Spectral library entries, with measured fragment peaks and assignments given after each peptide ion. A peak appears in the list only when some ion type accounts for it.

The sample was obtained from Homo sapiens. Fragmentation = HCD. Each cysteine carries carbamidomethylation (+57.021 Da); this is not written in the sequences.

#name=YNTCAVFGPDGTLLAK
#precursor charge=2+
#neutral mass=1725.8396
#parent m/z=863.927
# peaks
1) (120.081, 0.432) "immonium F"
2) (129.102, 0.339) "y1-H2O"
3) (130.086, 0.190) "y1-NH3"
4) (133.043, 0.208) "immonium C(cam)"
5) (136.076, 0.779) "immonium Y"
6) (147.113, 0.319) "y1"
7) (216.097, 0.179) "NT internal"
8) (218.150, 0.266) "y2"
9) (232.074, 0.232) "CA internal"
10) (250.118, 0.151) "a2"
11) (262.085, 0.200) "TC internal"
12) (278.113, 0.582) "b2"
13) (331.142, 0.243) "CAV internal"
14) (331.233, 0.205) "y3"
15) (333.122, 0.303) "TCA internal"
16) (361.150, 0.203) "b3-H2O"
17) (379.161, 0.291) "b3"
18) (444.316, 0.164) "y4"
19) (602.387, 0.377) "y6"
20) (692.276, 0.149) "b6-NH3"
21) (814.464, 0.410) "y8"
22) (871.488, 0.983) "y9"
23) (1018.556, 1.000) "y10"
24) (1117.623, 0.338) "y11"
25) (1188.670, 0.191) "y12"
Probability correct: 99%

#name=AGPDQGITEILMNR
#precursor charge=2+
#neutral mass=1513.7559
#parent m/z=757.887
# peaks
1) (101.071, 0.093) "a2"
2) (155.082, 0.084) "GP internal"
3) (175.119, 0.197) "y1"
4) (197.129, 0.104) "IT-H2O internal"
5) (213.087, 0.362) "PD internal"
6) (215.140, 0.088) "IT internal"
7) (226.119, 0.108) "b3"
8) (270.108, 0.103) "GPD internal"
9) (289.161, 0.114) "y2"
10) (341.147, 0.299) "b4"
11) (398.167, 0.181) "GPDQ internal"
12) (420.201, 0.280) "y3"
13) (533.283, 0.312) "y4"
14) (646.366, 0.194) "y5"
15) (693.850, 0.277) "y12++"
16) (694.356, 0.281) "y12++ isotope"
17) (859.432, 0.087) "y7-NH3"
18) (876.462, 1.000) "y7"
19) (989.536, 0.185) "y8"
20) (1046.568, 0.730) "y9"
21) (1174.620, 0.101) "y10"
22) (1175.626, 0.109) "y10 isotope"
23) (1289.645, 0.103) "y11"
24) (1290.648, 0.107) "y11 isotope"
Probability correct: 99%

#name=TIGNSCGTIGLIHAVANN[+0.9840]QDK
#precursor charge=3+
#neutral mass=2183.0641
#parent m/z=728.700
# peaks
1) (129.102, 0.050) "y1-H2O"
2) (130.086, 0.032) "y1-NH3"
3) (147.113, 0.060) "y1"
4) (172.072, 0.036) "GN internal"
5) (187.144, 1.000) "a2"
6) (215.139, 0.130) "b2"
7) (254.150, 0.036) "b3-H2O"
8) (259.104, 0.055) "GNS internal"
9) (262.140, 0.059) "y2"
10) (272.161, 0.048) "b3"
11) (373.172, 0.037) "y3-NH3"
12) (390.198, 0.035) "y3"
13) (499.238, 0.049) "y9++"
14) (505.224, 0.033) "y4"
15) (619.268, 0.050) "y5"
16) (640.833, 0.038) "y12++"
17) (690.305, 0.113) "y6"
18) (697.376, 0.032) "y13++"
19) (776.408, 0.041) "y15++"
20) (789.374, 0.091) "y7"
21) (860.411, 0.145) "y8"
22) (997.470, 0.146) "y9"
23) (1110.552, 0.064) "y10"
24) (1280.659, 0.111) "y12"
Probability correct: 90%

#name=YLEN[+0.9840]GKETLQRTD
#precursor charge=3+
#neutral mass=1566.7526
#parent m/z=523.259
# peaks
1) (102.055, 0.075) "immonium E"
2) (136.076, 1.000) "immonium Y"
3) (186.123, 0.071) "GK internal"
4) (215.139, 0.063) "TL internal"
5) (243.135, 0.039) "LE internal"
6) (249.160, 0.298) "a2"
7) (277.155, 0.044) "b2"
8) (391.193, 0.043) "y3"
9) (519.253, 0.086) "y4"
10) (573.275, 0.032) "y10-NH3++"
11) (581.788, 0.068) "y10++"
12) (614.324, 0.035) "y5-H2O"
13) (632.336, 0.063) "y5"
14) (637.303, 0.095) "y11-H2O++"
15) (646.305, 0.034) "y11++"
16) (733.384, 0.196) "y6"
17) (844.410, 0.037) "y7-H2O"
18) (862.427, 0.164) "y7"
Probability correct: 99%